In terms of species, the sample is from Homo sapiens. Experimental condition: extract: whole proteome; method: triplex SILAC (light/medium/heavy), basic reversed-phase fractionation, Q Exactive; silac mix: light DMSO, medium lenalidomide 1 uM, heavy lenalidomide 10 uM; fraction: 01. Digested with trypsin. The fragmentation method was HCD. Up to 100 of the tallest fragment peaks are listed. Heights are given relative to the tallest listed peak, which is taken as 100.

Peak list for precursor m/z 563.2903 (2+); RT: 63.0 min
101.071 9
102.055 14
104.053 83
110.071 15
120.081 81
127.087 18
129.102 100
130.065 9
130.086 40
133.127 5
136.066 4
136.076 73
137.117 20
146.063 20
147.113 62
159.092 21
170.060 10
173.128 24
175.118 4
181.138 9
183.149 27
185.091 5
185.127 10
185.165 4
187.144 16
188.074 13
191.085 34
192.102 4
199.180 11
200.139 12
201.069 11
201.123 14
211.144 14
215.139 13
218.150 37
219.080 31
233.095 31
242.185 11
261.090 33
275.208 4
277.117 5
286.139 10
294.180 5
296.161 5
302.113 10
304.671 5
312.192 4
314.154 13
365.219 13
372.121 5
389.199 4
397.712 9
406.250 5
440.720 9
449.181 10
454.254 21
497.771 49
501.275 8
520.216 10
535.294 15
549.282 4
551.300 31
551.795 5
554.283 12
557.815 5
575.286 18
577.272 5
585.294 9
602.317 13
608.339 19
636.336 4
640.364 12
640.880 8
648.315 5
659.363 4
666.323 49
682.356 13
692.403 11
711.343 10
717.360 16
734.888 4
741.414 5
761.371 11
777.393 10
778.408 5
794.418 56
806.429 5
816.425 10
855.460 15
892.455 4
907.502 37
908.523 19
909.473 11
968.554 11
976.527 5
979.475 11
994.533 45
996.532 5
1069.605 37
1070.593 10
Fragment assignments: 147.113 [y1 +K]; 218.150 [y2 +A]; 365.219 [y3 +F]; 551.300 [y4 +W]; 666.323 [y5 +D]; 794.418 [y6 +K]; 397.712 [y6++]; 907.502 [y7 +L]; 454.254 [y7++]; 994.533 [y8 +S]; 497.771 [y8++]; 219.080 [b2 +MS]; 575.286 [b5 +LKD]; 761.371 [b6 +W]; 979.475 [b8 +FA]; 129.102 [y1-H2O]; 130.086 [y1-NH3]; 200.139 [y2-H2O]; 201.123 [y2-NH3]; 648.315 [y5-H2O]; 777.393 [y6-NH3]; 389.199 [y6-NH3++]; 976.527 [y8-H2O]; 201.069 [b2-H2O]; 314.154 [b3-H2O]; 191.085 [a2]; 554.283 [precursor-H2O++]; 242.185 [int LK]; 302.113 [int DW]; 449.181 [int DWF]; 520.216 [int DWFA]; 104.053 [imm. M]; 120.081 [imm. F]; 159.092 [imm. W]
Proposed peptides:
* MSLKDWFAK	almost certain
PTMs: none
Formula: C53H80N12O13S
Theoretical neutral mass: 1124.5689 Da
Bonds covered: 8 of 8
Source protein: Transcription elongation factor SPT5 (SUPT5H, O00267)
Taxon: Homo sapiens
Neutral mass: 1124.566 Da
Order not fixed by the main ion series: none